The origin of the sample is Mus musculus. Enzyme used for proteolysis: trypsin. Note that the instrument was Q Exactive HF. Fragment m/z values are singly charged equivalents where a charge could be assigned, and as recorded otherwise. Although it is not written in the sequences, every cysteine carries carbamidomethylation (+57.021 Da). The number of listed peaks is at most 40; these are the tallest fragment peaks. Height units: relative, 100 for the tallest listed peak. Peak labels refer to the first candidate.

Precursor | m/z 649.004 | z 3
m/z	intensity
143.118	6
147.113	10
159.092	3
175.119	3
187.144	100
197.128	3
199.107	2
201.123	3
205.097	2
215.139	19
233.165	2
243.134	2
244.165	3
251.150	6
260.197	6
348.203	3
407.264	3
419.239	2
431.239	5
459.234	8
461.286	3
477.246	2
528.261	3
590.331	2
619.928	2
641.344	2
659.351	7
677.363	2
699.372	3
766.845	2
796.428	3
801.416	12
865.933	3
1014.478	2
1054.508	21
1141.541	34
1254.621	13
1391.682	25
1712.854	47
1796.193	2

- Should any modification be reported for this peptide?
  No, none.

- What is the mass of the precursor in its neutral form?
  1943.990 Da, obtained as 3 × (m/z − 1.00728).

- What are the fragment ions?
  147.113: y1, 260.197: y2, 407.264: y3, 699.372: y5, 1054.508: y8, 1141.541: y9, 1254.621: y10, 1391.682: y11, 801.416: y13^2, 865.933: y14^2, 215.139: b2, 1712.854: y14-H2O, 197.128: b2-H2O, 187.144: a2, 201.123: LS internal, 243.134: IE internal, 251.150: IH internal, 348.203: PIH internal, 461.286: PIHL internal, 477.246: EPIH internal

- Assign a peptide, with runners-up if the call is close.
  TIEPIHLSPEEYEFLK [almost certain]

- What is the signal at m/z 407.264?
  That peak, m/z 407.264, is y3: the last 3 residues (FLK), charge 1+.